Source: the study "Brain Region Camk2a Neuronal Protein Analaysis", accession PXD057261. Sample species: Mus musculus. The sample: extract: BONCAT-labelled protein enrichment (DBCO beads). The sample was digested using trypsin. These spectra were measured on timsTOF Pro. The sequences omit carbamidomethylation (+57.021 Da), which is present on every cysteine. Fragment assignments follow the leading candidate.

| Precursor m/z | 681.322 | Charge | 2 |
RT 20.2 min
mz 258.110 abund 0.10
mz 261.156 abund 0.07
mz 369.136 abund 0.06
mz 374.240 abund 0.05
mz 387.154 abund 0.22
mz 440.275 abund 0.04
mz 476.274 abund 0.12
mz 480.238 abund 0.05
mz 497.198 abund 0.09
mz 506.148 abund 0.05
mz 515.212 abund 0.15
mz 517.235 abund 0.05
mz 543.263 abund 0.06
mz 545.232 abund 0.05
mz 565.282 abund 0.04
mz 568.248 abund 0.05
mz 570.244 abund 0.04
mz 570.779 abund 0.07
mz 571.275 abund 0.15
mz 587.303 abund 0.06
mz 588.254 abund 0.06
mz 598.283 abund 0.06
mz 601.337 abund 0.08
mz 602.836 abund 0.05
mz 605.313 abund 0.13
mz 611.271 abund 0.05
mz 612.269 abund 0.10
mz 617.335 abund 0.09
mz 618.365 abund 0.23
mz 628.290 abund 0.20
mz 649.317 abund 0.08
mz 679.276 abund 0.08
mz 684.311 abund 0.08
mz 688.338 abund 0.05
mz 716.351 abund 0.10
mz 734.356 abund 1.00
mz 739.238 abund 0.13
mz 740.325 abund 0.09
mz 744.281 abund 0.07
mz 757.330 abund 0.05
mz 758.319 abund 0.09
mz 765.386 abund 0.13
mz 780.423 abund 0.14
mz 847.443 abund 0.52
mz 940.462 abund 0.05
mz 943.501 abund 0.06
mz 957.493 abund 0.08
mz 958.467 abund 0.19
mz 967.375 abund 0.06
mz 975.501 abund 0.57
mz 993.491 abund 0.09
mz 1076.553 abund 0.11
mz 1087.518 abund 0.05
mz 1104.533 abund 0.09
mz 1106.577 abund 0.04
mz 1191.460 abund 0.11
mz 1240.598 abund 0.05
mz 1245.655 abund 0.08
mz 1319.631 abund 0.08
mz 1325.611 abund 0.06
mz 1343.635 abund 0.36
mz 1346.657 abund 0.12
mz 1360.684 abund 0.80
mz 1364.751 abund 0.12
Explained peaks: 476.274 -> y4, 605.313 -> y5 +E, 734.356 -> y6 +E, 847.443 -> y7 +I, 975.501 -> y8 +Q, 1104.533 -> y9 +E, 258.110 -> b3 +[+27.9949]-ASA, 387.154 -> b4 +E, 515.212 -> b5 +Q, 628.290 -> b6 +I, 757.330 -> b7 +E, 587.303 -> y5-H2O, 716.351 -> y6-H2O, 957.493 -> y8-H2O, 958.467 -> y8-NH3, 1087.518 -> y9-NH3, 369.136 -> b4-H2O, 497.198 -> b5-H2O, 611.271 -> b6-NH3
ID: [+27.9949]-ASAEQIEEEVTK - 75% or AS[+27.9949]AEQIEEEVTK - 10%
Neutral mass: 1360.629 Da